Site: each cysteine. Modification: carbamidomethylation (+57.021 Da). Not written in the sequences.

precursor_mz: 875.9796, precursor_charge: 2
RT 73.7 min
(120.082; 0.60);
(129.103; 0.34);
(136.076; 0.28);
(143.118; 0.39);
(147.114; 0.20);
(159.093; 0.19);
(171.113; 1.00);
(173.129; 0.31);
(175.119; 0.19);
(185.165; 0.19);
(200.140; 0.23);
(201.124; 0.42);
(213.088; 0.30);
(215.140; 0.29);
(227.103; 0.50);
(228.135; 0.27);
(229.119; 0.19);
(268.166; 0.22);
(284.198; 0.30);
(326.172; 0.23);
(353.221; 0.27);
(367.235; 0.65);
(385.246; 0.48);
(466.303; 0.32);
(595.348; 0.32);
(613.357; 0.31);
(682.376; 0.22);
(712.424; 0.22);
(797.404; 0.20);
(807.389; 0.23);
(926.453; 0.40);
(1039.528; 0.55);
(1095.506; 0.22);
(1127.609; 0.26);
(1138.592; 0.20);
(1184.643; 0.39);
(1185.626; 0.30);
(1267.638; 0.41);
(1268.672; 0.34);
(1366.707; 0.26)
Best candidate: VALTVEVLEDKFSSLT, high
Chemical formula: C79H131N17O27; Calculated monoisotopic mass: 1749.9400 Da; Bond coverage: 9 of 15; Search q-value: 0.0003; Precursor neutral mass: 1749.945 Da
Fragment ions: 120.082 -> imm. F, 143.118 -> a(2), 171.113 -> b(2), 173.129 -> internal-TV-CO, 201.124 -> internal-TV, 215.140 -> y(2)-H2O, 229.119 -> internal-VE, 284.198 -> b(3), 367.235 -> b(4)-H2O, 385.246 -> b(4), 466.303 -> b(5)-H2O, 595.348 -> b(6)-H2O, 613.357 -> b(6), 682.376 -> y(6), 712.424 -> b(7), 797.404 -> y(7), 926.453 -> y(8), 1039.528 -> y(9), 1138.592 -> y(10), 1267.638 -> y(11), 1366.707 -> y(12)

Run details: The sample analysed here came from Danio rerio. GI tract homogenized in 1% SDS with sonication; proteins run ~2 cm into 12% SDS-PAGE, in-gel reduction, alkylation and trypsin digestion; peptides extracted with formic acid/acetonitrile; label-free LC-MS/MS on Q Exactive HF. Sample conditions: material: gastrointestinal tract. Digestion was done with trypsin. The measurements used Q Exactive HF as the mass spectrometer and HCD for fragmentation.